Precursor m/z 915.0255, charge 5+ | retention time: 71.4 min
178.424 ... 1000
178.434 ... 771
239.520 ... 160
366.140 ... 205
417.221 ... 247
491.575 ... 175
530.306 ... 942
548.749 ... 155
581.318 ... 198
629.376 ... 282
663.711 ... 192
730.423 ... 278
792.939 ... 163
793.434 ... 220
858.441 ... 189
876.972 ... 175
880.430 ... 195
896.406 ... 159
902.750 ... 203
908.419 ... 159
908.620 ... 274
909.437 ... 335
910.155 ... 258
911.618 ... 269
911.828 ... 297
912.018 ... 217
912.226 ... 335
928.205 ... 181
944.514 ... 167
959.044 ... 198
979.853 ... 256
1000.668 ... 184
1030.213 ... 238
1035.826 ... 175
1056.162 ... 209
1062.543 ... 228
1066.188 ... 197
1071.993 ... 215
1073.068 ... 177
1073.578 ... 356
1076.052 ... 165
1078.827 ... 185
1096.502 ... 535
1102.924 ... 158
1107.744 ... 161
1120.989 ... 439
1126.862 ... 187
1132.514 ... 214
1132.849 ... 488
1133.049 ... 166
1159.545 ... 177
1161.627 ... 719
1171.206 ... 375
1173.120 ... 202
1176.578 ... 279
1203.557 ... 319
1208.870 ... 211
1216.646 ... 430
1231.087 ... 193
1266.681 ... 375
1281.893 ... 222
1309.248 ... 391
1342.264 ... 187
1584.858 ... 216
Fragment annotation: [(417.221, "y3"), (530.306, "y4"), (548.749, "b10 2+"), (629.376, "y5"), (730.423, "y6"), (911.618, "precursor-NH3 5+"), (1062.543, "y9"), (1078.827, "y27 3+"), (1096.502, "b10"), (1132.514, "b29 3+"), (1132.849, "b29 3+ 13C"), (1159.545, "y10-NH3"), (1176.578, "y10")]
Top hit: KGGETSEMYLIQPDSSVKPYRVYC[+57.0215]DM[+15.9949]NTENGGW[+31.9898]TVIQNR - 0.35
Precursor neutral mass: 4570.091 Da

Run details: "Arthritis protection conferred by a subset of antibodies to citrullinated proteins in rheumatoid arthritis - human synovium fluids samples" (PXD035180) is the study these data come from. The sample was taken from Homo sapiens. Sample details: material: synovial fluid, immunoprecipitated; clinical group: rheumatoid arthritis. The peptides come from proteins digested with trypsin. Peptides were fragmented with HCD and the spectra were recorded on Orbitrap Fusion Lumos.